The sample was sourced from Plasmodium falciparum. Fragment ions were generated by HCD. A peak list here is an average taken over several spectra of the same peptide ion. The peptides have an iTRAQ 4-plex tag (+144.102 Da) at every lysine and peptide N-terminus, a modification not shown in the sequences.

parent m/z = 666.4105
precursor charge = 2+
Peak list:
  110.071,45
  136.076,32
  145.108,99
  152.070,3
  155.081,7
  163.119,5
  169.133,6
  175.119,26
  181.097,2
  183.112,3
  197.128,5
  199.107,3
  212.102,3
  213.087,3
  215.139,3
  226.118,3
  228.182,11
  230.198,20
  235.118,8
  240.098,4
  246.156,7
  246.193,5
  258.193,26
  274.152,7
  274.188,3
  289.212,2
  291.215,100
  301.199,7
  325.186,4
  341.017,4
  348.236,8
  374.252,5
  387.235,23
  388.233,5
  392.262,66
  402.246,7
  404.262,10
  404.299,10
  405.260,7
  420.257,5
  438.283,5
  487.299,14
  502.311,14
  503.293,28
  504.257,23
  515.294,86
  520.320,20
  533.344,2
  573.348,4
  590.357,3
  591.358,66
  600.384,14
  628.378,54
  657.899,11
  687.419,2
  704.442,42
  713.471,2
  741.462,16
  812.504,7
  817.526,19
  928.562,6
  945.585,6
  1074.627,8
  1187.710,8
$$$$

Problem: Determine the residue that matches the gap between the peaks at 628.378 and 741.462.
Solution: The spacing comes out at 113.084. That corresponds to leucine or isoleucine (L/I), residue mass 113.084.

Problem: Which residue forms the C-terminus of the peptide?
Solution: Lysine, symbol K.

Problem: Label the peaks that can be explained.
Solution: y1 (291.215), intact tag (145.108), b3 (515.294), y2 (392.262), y4 (591.358), b4 (628.378), y5 (704.442), y3-NH3 (503.293), b1 (258.193), b2 (387.235), y3 (520.320), a1 (230.198), y6 (817.526), b5 (741.462), a4 (600.384), a3 (487.299), y3-H2O (502.311), precursor-NH3^2+ (657.899), y8 (1074.627), b6 (812.504), y7 (945.585), y7-NH3 (928.562), y2-H2O (374.252), b2 isotope (388.233), y4-H2O (573.348), y1-NH3 (274.188), y5-NH3 (687.419), a5 (713.471)

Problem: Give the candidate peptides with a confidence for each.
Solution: LEQLLAQTK - almost certain